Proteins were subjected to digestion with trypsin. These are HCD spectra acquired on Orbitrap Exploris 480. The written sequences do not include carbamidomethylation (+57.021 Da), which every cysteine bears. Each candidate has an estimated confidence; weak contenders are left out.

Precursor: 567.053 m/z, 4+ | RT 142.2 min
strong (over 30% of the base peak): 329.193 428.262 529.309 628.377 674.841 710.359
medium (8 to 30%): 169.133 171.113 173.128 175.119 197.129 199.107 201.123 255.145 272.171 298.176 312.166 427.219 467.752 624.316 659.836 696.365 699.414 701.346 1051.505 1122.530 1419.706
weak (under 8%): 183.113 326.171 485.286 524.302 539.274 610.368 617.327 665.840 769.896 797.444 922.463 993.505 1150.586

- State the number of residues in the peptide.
  22 residues long.

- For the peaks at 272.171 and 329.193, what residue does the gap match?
  Observed 57.022, residue mass 57.021, matched to glycine (G).

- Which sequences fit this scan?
  TPVEGSLLHLADDAFAVTVGPR
Match confidence: 99%
Also possible: none

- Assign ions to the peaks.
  {"175.119": "y_1", "272.171": "y_2", "329.193": "y_3", "428.262": "y_4", "529.309": "y_5", "628.377": "y_6", "699.414": "y_7", "199.107": "b_2", "298.176": "b_3", "427.219": "b_4", "797.444": "b_8", "467.752": "b_9++", "617.327": "b_12++", "674.841": "b_13++", "1419.706": "b_14", "710.359": "b_14++", "255.145": "y_2-NH3", "312.166": "y_3-NH3", "610.368": "y_6-H2O", "665.840": "b_13-H2O++", "171.113": "a_2", "169.133": "int PV-CO", "173.128": "int SL-CO", "183.113": "int SL-H2O", "197.129": "int PV", "201.123": "int SL", "326.171": "int PVE"}

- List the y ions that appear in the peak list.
  y1, y2, y3, y4, y5, y6 and y7.